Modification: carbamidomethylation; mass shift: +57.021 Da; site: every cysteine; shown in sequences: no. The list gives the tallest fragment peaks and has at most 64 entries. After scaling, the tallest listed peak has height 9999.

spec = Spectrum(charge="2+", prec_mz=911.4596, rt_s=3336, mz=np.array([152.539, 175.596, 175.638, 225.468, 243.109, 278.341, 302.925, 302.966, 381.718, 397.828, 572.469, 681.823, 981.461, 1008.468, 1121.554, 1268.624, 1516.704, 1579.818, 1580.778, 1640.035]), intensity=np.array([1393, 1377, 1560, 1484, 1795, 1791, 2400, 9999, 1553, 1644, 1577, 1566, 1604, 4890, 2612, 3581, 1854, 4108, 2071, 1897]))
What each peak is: y11 = 1008.468, y12 +I = 1121.554, y13 +F = 1268.624, y16 +PTL = 1579.818, b2 +NQ = 243.109
Potential peptides:
1. NQPTLFISTNSGASAASR	0.60

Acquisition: Taxon: Homo sapiens. Affinity purification–mass spectrometry to identify interaction partners of the histone acetyltransferase KAT6A. FLAG-HA-tagged wild-type KAT6A, a winged helix WH1 KQ-AA DNA-binding mutant and a FLAG-HA-GFP control were stably expressed in HEK293 cells and immunoprecipitated, in biological triplicates. Sample conditions: strain: HEK293; material: cells; extract: FLAG immunoprecipitation. The digest was prepared with trypsin. Instrument: Q Exactive HF, HCD.